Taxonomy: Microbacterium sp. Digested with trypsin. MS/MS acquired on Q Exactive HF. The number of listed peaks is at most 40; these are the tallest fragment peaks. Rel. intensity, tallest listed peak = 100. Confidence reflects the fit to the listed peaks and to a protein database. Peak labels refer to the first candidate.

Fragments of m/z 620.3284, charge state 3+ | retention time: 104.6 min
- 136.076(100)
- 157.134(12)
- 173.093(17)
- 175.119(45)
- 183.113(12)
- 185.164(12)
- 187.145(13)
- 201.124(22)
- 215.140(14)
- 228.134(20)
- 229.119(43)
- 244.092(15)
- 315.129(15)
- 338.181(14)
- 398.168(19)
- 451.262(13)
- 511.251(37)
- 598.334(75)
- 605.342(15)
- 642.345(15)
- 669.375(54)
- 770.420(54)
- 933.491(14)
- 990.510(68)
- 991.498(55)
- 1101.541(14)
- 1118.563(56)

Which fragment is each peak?
m/z 175.119: y_1 +R
m/z 338.181: y_2 +Y
m/z 451.262: y_3 +L
m/z 598.334: y_4 +F
m/z 669.375: y_5 +A
m/z 770.420: y_6 +T
m/z 933.491: y_7 +Y
m/z 990.510: y_8 +G
m/z 1118.563: y_9 +Q
m/z 229.119: b_2 +ID
m/z 642.345: b_7
m/z 1101.541: y_9-NH3
m/z 511.251: b_6-H2O
m/z 201.124: a_2
m/z 173.093: internal-AT
m/z 187.145: internal-TL-CO
m/z 215.140: internal-TL
m/z 228.134: internal-VQ
m/z 244.092: internal-DAG
m/z 315.129: internal-DAGA
m/z 136.076: Y immonium

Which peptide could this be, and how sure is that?
IDAGATLVQGYTAFLYR
Estimated probability: 0.85
Next best: LDAGATLVQGYTAFLYR - 0.10

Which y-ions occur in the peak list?
y1, y2, y3, y4, y5, y6, y7, y8 and y9.

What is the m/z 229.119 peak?
At m/z 229.119 the ion is b_2, which denotes the first 2 residues (ID), charge 1+.